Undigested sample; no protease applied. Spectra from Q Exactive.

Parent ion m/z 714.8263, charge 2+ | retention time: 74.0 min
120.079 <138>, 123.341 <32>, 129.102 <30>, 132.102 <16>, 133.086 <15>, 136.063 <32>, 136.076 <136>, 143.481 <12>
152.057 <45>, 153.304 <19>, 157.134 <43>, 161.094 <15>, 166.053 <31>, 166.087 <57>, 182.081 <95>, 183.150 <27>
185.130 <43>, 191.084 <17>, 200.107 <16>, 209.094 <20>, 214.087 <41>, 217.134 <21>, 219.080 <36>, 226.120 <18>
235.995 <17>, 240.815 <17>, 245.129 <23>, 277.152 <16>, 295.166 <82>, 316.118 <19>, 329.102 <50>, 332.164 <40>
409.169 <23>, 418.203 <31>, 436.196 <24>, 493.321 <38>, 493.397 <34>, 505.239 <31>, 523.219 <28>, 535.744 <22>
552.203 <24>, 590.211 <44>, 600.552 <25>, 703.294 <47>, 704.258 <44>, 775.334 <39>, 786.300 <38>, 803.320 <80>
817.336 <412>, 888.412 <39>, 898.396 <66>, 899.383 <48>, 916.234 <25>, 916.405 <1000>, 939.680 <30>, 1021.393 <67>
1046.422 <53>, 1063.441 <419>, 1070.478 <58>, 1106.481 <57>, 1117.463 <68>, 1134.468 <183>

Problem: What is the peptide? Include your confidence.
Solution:
#1 LPFDDDNVM(ox)ALY, probability 99%

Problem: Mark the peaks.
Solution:
mz,ion
916.41,b8
1063.44,b9
817.34,b7
1134.47,b10
120.08,Imm-F
136.08,Imm-Y
182.08,y1
295.17,y2
898.40,b8-H2O
1070.48,b10-CH4SO
1106.48,a10
1046.42,b9-NH3
899.38,b8-NH3
703.29,b6
590.21,internal PFDDD
157.13,internal AL-CO
185.13,internal AL
332.16,internal M(ox)AL
888.41,a8
219.08,internal M(ox)A
183.15,a2
245.13,internal PF
217.13,internal PF-CO
191.08,internal M(ox)A-CO

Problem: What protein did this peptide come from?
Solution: Maternal embryonic leucine zipper kinase (MELK, Q14680), residues 207 to 218.

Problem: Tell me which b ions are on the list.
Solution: b6, b7, b8, b9 and b10.